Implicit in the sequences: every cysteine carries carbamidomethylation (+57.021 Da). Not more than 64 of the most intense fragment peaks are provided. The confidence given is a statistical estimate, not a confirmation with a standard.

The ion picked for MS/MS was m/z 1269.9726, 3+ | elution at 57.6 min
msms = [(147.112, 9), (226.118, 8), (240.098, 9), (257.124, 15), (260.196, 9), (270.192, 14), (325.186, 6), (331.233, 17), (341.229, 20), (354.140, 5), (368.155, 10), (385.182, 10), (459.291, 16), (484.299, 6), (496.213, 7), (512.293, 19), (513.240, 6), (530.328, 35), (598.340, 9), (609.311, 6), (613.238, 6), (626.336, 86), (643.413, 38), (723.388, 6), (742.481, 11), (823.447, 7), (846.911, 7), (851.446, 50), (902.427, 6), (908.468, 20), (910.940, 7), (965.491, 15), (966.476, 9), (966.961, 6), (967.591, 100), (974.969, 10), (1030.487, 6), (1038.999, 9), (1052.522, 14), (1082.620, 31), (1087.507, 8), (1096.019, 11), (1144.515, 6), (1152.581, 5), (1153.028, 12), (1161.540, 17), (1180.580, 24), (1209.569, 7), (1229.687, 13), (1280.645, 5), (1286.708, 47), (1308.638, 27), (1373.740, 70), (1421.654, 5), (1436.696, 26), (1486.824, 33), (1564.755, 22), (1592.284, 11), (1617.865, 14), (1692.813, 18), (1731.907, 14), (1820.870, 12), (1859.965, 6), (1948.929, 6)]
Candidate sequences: {"RLAGNNPQGGSQQQQQQQQNMLSGFDPQVLAQALK": "near certain"}
Monoisotopic mass: 3806.8871 Da
Backbone bonds with an ion: 31 of 34
Precursor neutral mass: 3806.896 Da
Stretches of unproven order: R1-L2, G4-N5, P27-Q28
Marked peaks: {"y1 +K": 147.112, "y2 +L": 260.196, "y3 +A": 331.233, "y4 +Q": 459.291, "y5 +A": 530.328, "y6 +L": 643.413, "y7 +V": 742.481, "y9 +PQ": 967.591, "y9(2+)": 484.299, "y10 +D": 1082.620, "y11 +F": 1229.687, "y12 +G": 1286.708, "y13 +S": 1373.740, "y14 +L": 1486.824, "y15 +M": 1617.865, "y16 +N": 1731.907, "y17 +Q": 1859.965, "b2 +RL": 270.192, "b3 +A": 341.229, "b5 +GN": 512.293, "b6 +N": 626.336, "b7 +P": 723.388, "b8 +Q": 851.446, "b9 +G": 908.468, "b10 +G": 965.491, "b11 +S": 1052.522, "b12 +Q": 1180.580, "b13 +Q": 1308.638, "b14 +Q": 1436.696, "b15 +Q": 1564.755, "b16 +Q": 1692.813, "b16(2+)": 846.911, "b17 +Q": 1820.870, "b17(2+)": 910.940, "b18 +Q": 1948.929, "b18(2+)": 974.969, "b19(2+) +Q": 1038.999, "b20(2+) +N": 1096.019, "b21(2+) +M": 1161.540, "b6-NH3": 609.311, "b17-NH3(2+)": 902.427, "b19-NH3(2+)": 1030.487, "b20-NH3(2+)": 1087.507, "b21-NH3(2+)": 1153.028, "b22-NH3(2+)": 1209.569, "a6": 598.340, "a8": 823.447, "a12": 1152.581, "a13": 1280.645, "internal PQ": 226.118, "internal QQ": 257.124, "internal PQV": 325.186, "internal QQQ": 385.182, "internal QQQQ": 513.240}

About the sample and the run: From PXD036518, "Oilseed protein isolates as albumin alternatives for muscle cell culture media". Sample details: organism: Brassica napus; material: rapeseed protein isolate; extract: alkaline extraction, acid precipitation, soluble at pH 7.2, ultrafiltration 3 kDa. Protease: trypsin. Which instrument and fragmentation? Orbitrap Exploris 480 and HCD.